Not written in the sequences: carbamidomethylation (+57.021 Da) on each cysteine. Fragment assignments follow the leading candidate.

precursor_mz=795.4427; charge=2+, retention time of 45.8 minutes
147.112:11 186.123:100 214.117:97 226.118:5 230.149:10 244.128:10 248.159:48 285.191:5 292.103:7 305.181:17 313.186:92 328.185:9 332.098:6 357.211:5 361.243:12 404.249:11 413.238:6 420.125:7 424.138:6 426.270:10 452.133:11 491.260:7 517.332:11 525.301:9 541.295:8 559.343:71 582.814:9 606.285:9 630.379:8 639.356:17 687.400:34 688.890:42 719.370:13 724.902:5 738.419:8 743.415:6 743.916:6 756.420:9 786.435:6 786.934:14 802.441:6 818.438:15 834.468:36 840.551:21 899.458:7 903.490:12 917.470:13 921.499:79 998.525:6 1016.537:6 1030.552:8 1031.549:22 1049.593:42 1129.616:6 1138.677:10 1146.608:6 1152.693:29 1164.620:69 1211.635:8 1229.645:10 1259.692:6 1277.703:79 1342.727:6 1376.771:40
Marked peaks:
mz,ion
147.112,y1 +K
248.159,y2 +T
361.243,y3 +I
559.343,y5 +PT
630.379,y6 +A
687.400,y7 +G
834.468,y8 +F
921.499,y9 +S
1049.593,y10 +K
525.301,y10++
1164.620,y11 +D
582.814,y11++
1277.703,y12 +L
639.356,y12++
1376.771,y13 +V
688.890,y13++
738.419,y14++ +V
214.117,b2 +NV
313.186,b3 +V
426.270,b4 +L
541.295,b5 +D
756.420,b7 +KS
903.490,b8 +F
1031.549,b10 +GA
1229.645,b12 +PT
1342.727,b13 +I
230.149,y2-H2O
1146.608,y11-H2O
1259.692,y12-H2O
1211.635,b12-H2O
186.123,a2
285.191,a3
786.435,p-H2O++
786.934,p-NH3++
226.118,int(GAP)
244.128,int(DK)
328.185,int(VLD)
357.211,int(LDK)
413.238,int(PTIT)
Suggested sequence: NVVLDKSFGAPTITK, probability 0.99
Precursor neutral mass: 1588.871 Da

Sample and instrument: Digestion: trypsin. Instrument: Orbitrap Fusion Lumos, HCD.